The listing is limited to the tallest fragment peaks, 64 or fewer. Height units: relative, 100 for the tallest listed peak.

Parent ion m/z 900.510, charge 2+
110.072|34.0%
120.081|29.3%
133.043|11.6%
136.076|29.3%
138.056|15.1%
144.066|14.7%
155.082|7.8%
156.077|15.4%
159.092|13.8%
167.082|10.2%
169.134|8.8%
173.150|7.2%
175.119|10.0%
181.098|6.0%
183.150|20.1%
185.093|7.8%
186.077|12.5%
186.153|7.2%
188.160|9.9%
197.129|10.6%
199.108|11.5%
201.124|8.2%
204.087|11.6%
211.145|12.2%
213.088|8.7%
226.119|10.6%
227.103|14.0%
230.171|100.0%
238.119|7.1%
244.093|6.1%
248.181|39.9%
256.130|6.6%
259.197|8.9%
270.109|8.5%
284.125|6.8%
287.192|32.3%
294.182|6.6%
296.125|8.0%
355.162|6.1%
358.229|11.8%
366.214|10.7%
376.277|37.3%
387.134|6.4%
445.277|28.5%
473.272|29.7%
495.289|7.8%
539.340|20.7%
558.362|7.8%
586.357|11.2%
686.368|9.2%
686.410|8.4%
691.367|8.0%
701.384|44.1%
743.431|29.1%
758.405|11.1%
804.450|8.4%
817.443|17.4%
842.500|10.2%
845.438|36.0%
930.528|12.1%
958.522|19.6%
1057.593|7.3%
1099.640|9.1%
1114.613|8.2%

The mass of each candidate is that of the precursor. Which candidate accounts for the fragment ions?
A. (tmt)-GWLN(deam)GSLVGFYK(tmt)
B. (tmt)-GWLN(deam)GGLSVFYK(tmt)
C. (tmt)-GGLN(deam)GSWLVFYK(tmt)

A
Matched b and y ion counts: 15 for A, 10 for B and 6 for C.

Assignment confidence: firm
Annotated peaks: 230.17 tag ion, 701.38 b4, 376.28 y1, 845.44 b6, 287.19 b1, 473.27 b2, 136.08 imm(Y), 120.08 imm(F), 743.43 y4, 445.28 a2, 539.34 y2, 958.52 b7, 817.44 a6, 159.09 imm(W), 930.53 a7, 586.36 b3, 758.41 b5, 842.50 y5, 1099.64 y8, 259.20 a1, 686.41 y3, 201.12 internal-SL, 1114.61 b9, 558.36 a3, 1057.59 b8